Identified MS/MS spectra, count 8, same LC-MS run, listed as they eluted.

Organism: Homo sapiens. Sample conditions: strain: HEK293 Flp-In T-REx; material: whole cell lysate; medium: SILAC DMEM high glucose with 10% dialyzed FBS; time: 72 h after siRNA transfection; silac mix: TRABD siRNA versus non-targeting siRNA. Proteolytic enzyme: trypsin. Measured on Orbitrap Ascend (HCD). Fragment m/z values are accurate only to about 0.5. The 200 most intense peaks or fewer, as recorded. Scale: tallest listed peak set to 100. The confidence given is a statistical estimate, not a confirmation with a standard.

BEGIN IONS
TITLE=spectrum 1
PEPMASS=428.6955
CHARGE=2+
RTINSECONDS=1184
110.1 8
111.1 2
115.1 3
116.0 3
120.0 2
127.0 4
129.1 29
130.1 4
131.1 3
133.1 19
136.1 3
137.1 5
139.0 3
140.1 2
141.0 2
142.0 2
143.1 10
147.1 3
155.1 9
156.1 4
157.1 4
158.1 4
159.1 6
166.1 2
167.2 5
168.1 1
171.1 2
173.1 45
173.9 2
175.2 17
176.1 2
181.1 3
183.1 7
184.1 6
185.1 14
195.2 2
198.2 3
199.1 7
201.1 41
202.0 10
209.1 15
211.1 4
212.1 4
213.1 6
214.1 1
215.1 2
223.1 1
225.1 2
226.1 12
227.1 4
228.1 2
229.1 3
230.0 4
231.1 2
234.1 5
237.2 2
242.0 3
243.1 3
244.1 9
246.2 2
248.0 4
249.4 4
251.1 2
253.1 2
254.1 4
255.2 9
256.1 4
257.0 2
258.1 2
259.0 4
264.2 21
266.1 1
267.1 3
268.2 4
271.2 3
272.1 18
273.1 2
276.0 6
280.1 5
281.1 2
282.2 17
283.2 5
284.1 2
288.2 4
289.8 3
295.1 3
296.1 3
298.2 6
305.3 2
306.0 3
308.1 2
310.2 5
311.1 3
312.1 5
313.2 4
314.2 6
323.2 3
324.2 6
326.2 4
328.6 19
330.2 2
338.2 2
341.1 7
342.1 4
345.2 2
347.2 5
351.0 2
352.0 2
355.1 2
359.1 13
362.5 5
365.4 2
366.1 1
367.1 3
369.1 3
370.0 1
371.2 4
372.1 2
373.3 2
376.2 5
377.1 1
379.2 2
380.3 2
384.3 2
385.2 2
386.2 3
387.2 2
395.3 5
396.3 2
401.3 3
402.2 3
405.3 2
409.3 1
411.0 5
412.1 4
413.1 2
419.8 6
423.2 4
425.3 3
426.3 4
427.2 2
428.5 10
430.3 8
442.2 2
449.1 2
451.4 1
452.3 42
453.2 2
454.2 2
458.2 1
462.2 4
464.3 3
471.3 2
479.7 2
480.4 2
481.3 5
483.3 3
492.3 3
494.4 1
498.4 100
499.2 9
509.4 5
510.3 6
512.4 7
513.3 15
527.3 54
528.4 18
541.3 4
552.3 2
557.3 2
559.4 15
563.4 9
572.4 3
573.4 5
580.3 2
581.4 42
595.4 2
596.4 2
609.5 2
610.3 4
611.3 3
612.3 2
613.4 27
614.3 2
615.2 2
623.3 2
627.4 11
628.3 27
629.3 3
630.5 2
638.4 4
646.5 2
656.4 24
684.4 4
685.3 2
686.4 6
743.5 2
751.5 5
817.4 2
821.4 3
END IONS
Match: DC(cam)EGLPR(+10) (strong)
Cleavages seen: 5 of 6
Species: Homo sapiens
Fragment assignments: 185.1 [y1] | 264.2 [y2-H2O] | 276.0 [b2] | 282.2 [y2] | 395.3 [y3] | 396.3 [y3 M+1] | 452.3 [y4] | 453.2 [y4 M+1] | 462.2 [b4] | 563.4 [y5-H2O] | 581.4 [y5]

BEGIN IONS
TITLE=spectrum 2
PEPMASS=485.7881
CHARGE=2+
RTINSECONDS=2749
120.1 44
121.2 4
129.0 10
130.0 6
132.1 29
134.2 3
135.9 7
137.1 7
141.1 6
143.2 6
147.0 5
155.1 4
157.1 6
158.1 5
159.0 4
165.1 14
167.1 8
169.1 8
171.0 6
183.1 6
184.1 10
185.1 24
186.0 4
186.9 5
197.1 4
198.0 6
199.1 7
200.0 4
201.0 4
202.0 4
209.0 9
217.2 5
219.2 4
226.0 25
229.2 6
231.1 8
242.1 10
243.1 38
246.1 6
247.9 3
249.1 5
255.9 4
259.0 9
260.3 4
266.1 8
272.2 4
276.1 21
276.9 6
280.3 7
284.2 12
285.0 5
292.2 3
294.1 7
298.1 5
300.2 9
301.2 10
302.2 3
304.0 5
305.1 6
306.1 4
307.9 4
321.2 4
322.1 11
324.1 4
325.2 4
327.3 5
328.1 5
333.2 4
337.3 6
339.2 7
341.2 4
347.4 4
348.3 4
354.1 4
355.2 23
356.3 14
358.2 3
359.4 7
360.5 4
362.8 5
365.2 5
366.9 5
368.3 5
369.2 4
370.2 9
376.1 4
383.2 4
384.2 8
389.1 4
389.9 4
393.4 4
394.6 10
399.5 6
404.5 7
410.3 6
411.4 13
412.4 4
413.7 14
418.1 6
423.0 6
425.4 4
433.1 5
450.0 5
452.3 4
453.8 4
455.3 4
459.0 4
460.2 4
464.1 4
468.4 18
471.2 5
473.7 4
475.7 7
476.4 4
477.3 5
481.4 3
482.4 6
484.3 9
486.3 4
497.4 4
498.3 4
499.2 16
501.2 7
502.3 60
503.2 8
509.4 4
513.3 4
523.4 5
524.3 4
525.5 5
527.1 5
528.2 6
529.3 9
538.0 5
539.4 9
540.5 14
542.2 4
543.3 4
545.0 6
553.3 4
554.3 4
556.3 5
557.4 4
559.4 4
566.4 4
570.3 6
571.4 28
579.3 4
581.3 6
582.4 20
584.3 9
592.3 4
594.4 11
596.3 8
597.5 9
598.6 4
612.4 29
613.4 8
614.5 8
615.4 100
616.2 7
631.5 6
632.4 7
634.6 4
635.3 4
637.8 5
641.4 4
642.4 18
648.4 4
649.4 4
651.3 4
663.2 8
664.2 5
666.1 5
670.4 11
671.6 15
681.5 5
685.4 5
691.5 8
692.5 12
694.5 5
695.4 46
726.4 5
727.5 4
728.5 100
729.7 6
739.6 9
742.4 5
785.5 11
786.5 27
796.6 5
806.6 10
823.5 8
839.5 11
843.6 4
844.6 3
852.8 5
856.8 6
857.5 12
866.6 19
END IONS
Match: NQIIFAVR(+10) (very strong)
Cleavages seen: 6 of 7
Species: Homo sapiens
Fragment assignments: 120.1 [immonium F] | 185.1 [y1] | 243.1 [b2] | 284.2 [y2] | 339.2 [b3-NH3] | 355.2 [y3] | 502.3 [y4] | 503.2 [y4 M+1] | 615.4 [y5] | 670.4 [b6-NH3] | 728.5 [y6] | 729.7 [y6 M+1] | 786.5 [b7] | 839.5 [y7-NH3]

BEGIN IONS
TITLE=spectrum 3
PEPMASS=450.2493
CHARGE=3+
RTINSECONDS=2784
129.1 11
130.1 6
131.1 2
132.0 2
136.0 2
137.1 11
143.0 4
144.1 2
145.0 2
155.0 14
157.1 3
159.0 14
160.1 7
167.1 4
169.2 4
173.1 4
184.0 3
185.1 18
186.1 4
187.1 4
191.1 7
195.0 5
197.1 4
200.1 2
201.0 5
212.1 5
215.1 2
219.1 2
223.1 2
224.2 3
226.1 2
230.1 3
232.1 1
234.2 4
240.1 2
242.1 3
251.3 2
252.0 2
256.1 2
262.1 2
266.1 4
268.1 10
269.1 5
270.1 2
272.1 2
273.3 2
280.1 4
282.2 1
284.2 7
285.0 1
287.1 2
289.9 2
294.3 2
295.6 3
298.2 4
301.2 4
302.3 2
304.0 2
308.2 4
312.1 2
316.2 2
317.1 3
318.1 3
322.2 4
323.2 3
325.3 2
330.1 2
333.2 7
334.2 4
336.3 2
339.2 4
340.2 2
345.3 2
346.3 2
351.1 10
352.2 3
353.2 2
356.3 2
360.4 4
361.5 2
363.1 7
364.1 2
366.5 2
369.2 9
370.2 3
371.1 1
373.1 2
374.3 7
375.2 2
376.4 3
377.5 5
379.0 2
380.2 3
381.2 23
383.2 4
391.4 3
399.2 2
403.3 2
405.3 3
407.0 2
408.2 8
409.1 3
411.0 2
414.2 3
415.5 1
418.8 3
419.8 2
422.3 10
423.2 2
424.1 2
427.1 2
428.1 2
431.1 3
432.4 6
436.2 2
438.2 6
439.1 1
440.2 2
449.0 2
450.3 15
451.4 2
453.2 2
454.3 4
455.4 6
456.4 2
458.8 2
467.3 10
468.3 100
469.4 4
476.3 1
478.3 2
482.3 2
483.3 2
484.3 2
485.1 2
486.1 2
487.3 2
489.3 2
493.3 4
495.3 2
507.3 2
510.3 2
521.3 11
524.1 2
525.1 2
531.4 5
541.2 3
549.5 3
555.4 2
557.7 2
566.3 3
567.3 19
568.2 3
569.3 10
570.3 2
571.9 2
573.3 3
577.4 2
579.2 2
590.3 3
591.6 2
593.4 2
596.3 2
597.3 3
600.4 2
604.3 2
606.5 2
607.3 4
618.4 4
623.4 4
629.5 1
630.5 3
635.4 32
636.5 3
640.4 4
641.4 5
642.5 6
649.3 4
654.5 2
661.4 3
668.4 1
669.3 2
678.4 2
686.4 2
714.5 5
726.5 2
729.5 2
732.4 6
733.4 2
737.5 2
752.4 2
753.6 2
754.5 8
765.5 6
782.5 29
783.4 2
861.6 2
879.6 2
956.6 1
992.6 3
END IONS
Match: NVHGINFVSPVR(+10) (very strong)
Cleavages seen: 8 of 11
Species: Homo sapiens
Fragment assignments: 185.1 [y1] | 351.1 [b3] | 352.2 [b3 M+1] | 381.2 [y3] | 408.2 [b4] | 409.1 [b4 M+1] | 468.3 [y4] | 469.4 [y4 M+1] | 521.3 [b5] | 567.3 [y5] | 635.4 [b6] | 636.5 [b6 M+1] | 714.5 [y6] | 782.5 [b7] | 783.4 [b7 M+1]

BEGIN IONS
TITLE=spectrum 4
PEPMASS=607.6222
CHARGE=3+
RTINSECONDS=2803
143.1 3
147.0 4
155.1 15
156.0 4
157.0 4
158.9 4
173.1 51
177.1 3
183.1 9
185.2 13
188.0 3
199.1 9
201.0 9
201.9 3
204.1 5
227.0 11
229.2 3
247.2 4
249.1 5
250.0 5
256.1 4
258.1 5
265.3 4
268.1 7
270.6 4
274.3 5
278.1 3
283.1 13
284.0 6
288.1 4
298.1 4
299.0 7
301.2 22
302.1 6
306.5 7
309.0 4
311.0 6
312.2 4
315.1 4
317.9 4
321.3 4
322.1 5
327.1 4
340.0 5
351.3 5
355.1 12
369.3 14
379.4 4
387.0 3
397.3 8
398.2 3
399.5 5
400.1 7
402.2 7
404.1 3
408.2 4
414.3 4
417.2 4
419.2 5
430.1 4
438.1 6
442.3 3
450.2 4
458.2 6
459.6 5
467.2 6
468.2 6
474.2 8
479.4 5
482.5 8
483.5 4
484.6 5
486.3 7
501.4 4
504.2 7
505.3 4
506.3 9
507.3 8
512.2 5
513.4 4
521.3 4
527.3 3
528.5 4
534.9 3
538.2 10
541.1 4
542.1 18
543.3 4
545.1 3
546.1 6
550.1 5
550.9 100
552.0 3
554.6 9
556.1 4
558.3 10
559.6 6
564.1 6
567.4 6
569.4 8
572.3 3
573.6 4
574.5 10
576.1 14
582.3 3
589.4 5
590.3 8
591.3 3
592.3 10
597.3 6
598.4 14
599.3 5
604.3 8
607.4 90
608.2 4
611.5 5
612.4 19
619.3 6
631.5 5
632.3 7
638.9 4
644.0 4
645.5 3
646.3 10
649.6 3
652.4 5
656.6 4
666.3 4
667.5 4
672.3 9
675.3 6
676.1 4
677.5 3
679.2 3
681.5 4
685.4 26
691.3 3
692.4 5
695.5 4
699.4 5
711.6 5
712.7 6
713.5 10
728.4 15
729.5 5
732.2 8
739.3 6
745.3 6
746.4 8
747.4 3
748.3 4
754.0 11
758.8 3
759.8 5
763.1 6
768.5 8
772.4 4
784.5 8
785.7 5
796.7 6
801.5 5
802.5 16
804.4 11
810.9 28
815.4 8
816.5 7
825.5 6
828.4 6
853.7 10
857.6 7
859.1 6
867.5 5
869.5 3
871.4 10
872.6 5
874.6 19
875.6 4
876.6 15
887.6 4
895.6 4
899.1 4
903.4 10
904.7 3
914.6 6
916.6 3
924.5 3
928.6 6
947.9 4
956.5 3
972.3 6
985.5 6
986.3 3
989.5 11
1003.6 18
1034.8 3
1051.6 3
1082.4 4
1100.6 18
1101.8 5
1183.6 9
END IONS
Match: SLNYC(cam)GHIYTPISC(cam)K(+8) (very strong)
Cleavages seen: 9 of 14
Species: Homo sapiens
Fragment assignments: 155.1 [y1] | 173.1 [a2] | 183.1 [b2-H2O] | 201.0 [b2] | 402.2 [y3] | 592.3 [y10²⁺] | 612.4 [y5] | 672.3 [y11²⁺] | 713.5 [y6] | 754.0 [y12²⁺ or b13²⁺] | 810.9 [y13²⁺] | 876.6 [y7] | 989.5 [y8] | 1183.6 [y10]

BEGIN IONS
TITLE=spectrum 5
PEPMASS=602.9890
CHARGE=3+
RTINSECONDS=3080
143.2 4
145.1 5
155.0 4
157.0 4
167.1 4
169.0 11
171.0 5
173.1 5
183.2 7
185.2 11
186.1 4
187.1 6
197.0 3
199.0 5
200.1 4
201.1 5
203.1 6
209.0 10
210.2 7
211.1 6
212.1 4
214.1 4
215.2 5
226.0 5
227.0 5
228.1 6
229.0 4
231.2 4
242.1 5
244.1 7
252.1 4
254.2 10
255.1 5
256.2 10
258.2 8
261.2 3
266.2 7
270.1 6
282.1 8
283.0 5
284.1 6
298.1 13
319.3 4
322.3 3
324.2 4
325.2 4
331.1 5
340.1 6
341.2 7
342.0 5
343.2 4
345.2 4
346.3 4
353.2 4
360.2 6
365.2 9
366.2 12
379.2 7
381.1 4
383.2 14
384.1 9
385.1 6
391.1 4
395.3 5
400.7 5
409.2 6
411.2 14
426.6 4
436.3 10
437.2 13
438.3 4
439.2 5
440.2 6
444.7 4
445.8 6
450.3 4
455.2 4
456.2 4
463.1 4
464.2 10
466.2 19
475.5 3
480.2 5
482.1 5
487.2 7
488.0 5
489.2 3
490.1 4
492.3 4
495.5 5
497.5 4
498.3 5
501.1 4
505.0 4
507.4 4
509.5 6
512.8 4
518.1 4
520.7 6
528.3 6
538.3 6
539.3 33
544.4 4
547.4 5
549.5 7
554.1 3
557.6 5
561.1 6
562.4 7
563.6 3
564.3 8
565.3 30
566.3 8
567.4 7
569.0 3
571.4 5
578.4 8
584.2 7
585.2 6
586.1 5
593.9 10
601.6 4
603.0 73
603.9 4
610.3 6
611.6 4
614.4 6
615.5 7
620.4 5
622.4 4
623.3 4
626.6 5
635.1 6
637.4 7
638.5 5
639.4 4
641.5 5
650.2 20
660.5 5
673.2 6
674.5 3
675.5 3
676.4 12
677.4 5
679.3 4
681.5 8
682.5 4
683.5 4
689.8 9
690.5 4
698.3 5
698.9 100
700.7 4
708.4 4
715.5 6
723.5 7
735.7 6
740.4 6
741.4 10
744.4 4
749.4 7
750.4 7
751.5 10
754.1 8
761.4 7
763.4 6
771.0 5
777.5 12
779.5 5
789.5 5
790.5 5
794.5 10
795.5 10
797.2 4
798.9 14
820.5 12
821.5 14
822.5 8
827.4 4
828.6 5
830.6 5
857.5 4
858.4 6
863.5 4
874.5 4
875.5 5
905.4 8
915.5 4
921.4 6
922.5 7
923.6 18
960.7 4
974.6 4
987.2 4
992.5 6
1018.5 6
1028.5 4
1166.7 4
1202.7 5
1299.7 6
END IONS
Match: LPAEPPALLQTHPPC(cam)R(+10) (very strong)
Cleavages seen: 11 of 15
Species: Homo sapiens
Fragment assignments: 185.2 [y1] | 254.2 [a3] | 345.2 [y2] | 411.2 [b4] | 539.3 [y4] | 565.3 [y15³⁺] | 650.2 [y11²⁺] | 676.4 [b7 or y5] | 698.9 [y12²⁺] | 777.5 [y6] | 789.5 [b8] | 798.9 [y14²⁺] | 905.4 [y7] | 1018.5 [y8] | 1202.7 [y10] | 1299.7 [y11]

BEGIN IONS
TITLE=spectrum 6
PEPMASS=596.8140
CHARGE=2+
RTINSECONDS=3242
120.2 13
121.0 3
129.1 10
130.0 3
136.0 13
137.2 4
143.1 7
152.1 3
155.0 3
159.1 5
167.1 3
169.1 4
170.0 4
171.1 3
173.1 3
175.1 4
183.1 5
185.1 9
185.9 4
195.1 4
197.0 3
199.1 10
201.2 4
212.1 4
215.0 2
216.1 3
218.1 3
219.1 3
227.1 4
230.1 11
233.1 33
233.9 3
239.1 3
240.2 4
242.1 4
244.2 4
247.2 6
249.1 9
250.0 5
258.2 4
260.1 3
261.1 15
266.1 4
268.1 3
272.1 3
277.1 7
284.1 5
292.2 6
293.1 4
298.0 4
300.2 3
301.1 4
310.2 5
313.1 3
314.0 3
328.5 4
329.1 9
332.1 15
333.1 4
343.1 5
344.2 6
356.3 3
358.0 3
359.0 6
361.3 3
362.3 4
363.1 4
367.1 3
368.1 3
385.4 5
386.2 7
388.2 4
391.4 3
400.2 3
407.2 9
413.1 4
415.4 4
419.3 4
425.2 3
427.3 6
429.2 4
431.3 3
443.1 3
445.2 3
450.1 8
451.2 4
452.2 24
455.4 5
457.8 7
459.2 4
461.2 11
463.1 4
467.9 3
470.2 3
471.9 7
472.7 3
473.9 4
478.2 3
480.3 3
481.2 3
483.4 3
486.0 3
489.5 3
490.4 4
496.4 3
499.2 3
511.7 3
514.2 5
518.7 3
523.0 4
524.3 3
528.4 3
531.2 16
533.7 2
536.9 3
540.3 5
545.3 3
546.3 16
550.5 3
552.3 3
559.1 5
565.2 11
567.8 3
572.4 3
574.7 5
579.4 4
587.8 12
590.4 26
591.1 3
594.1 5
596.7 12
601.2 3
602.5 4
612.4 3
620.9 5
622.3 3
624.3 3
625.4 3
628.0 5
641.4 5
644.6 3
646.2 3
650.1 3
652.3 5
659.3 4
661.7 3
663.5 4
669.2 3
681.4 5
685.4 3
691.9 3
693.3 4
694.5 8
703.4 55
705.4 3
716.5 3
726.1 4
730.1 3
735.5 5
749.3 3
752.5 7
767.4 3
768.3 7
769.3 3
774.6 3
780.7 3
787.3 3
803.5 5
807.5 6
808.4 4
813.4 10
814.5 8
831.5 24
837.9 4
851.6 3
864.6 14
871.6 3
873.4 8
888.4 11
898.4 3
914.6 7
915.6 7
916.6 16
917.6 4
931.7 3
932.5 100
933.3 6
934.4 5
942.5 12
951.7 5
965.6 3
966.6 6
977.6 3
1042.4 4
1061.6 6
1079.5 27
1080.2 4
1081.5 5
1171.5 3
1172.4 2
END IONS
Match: IFTQLEEFR(+10) (very strong)
Cleavages seen: 8 of 8
Species: Homo sapiens
Fragment assignments: 120.2 [immonium F] | 185.1 [y1] | 233.1 [a2] | 261.1 [b2] | 332.1 [y2] | 344.2 [b3-H2O] | 362.3 [b3] | 407.2 [y6-H2O²⁺] | 461.2 [y3] | 490.4 [b4] | 587.8 [prec-H2O²⁺] | 590.4 [y4] | 685.4 [y5-H2O] | 703.4 [y5] | 813.4 [y6-H2O] | 831.5 [y6] | 932.5 [y7] | 933.3 [y7 M+1] | 1061.6 [y8-H2O] | 1079.5 [y8]

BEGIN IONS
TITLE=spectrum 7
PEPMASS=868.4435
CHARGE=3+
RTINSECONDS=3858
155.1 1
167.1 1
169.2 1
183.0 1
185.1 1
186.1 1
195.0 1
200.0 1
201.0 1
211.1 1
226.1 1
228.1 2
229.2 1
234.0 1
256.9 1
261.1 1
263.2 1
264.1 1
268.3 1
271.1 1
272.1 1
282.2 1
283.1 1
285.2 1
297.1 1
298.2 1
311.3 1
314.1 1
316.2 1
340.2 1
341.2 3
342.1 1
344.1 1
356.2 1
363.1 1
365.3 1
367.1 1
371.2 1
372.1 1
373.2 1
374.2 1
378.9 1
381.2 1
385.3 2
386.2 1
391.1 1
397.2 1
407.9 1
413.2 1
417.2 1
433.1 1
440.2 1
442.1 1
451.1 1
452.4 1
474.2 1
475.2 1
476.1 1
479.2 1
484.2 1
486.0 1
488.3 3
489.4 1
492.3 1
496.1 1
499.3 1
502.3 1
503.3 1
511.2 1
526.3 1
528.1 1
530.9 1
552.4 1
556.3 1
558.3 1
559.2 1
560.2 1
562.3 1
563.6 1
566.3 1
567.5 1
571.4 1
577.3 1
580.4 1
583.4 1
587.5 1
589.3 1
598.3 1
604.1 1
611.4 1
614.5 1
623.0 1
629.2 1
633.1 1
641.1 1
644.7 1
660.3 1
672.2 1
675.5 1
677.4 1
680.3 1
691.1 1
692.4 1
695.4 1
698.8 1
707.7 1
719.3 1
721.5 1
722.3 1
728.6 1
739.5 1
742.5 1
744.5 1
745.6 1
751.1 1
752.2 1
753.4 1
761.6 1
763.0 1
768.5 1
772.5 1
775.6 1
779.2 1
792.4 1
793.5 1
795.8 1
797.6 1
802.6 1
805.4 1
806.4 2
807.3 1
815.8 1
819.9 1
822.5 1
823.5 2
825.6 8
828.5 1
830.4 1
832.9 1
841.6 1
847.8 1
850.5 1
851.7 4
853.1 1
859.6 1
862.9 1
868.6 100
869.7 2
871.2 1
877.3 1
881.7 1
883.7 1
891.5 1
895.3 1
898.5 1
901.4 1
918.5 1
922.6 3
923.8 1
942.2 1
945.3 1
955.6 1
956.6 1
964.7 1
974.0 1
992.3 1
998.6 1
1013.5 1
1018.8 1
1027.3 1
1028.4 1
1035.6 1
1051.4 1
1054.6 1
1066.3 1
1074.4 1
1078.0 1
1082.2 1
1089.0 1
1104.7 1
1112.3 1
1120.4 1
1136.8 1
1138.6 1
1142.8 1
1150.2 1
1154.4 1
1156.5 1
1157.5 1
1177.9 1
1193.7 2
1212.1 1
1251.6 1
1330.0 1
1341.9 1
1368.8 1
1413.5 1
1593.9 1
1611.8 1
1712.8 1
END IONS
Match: AGGAGVPAFYTPTGYGTLVQEGGSPIK(+8) (very strong)
Cleavages seen: 15 of 26
Species: Homo sapiens
Fragment assignments: 155.1 [y1] | 268.3 [y2] | 314.1 [b5] | 365.3 [y3] | 385.3 [a6] | 413.2 [b6] | 452.4 [y4] | 566.3 [y6] | 695.4 [y7] | 707.7 [y14²⁺] | 823.5 [y8] | 841.6 [b18²⁺] | 922.6 [y9] | 923.8 [y9 M+1] | 1035.6 [y10] | 1193.7 [y12] | 1611.8 [y16] | 1712.8 [y17]

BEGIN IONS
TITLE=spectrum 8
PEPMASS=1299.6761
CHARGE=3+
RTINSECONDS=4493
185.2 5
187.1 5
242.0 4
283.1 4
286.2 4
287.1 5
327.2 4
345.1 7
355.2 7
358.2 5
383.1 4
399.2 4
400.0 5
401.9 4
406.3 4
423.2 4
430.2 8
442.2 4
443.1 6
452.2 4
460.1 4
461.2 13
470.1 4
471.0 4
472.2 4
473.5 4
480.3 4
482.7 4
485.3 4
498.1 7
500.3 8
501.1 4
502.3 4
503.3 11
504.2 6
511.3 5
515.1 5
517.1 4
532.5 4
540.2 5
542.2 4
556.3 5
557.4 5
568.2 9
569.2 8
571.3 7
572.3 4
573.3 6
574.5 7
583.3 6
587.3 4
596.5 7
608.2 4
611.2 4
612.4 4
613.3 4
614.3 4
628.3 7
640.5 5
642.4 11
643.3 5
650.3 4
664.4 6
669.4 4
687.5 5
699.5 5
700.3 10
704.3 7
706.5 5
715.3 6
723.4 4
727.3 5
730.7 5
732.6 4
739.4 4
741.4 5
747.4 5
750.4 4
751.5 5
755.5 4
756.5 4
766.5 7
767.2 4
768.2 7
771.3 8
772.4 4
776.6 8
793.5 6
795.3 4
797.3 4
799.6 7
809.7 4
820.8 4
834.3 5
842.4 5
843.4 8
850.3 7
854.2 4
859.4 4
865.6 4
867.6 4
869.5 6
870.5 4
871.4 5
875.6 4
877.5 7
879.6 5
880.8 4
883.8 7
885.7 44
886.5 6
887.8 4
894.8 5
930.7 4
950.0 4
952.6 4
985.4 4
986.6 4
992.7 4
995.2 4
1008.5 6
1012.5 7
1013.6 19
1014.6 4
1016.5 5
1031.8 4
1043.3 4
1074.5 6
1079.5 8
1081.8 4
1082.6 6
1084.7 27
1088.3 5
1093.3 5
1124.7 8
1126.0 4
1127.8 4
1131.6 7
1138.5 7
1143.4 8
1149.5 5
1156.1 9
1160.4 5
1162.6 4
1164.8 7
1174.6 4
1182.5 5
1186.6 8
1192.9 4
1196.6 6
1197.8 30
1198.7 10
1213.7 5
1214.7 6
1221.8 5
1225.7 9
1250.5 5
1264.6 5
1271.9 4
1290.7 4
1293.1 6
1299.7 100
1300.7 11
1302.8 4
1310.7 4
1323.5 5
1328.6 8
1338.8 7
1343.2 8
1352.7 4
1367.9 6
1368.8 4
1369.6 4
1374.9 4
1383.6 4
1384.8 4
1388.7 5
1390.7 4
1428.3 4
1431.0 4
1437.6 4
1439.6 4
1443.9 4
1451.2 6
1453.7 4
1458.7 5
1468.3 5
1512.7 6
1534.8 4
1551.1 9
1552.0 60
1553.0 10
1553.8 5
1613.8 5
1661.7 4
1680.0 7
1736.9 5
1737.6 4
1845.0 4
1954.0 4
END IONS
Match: DVLK(+8)EEGVSFLINTFEGGGC(cam)GQPSGILAQPTLLYLR(+10) (strong)
Cleavages seen: 14 of 35
Species: Homo sapiens
Fragment assignments: 185.2 [y1] | 187.1 [a2] | 461.2 [y3] | 574.5 [y4] | 687.5 [y5] | 704.3 [b6-H2O] | 776.6 [y14²⁺] | 885.7 [y7] | 886.5 [y7 M+1] | 1013.6 [y8] | 1014.6 [y8 M+1] | 1084.7 [y9] | 1197.8 [y10] | 1198.7 [y10 M+1] | 1225.7 [b11] | 1338.8 [b12] | 1367.9 [y12] | 1368.8 [y12 M+1] | 1552.0 [y14] | 1553.0 [y14 M+1] | 1680.0 [y15] | 1954.0 [y18]